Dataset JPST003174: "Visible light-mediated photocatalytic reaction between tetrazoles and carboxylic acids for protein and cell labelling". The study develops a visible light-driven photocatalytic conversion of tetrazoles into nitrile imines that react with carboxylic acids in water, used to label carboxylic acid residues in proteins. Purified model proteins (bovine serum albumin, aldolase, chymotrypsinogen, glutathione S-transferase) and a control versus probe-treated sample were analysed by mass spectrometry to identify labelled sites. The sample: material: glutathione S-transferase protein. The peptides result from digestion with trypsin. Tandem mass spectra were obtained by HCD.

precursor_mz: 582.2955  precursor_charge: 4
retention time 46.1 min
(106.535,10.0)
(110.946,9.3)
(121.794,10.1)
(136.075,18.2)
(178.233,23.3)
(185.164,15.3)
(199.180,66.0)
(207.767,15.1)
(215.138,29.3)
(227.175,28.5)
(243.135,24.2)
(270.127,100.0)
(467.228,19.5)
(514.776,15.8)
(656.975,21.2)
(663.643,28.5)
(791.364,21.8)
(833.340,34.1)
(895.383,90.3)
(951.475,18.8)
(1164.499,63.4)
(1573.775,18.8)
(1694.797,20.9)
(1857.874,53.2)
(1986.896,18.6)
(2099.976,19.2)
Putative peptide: no peptide assigned
Measured neutral mass: 2325.153 Da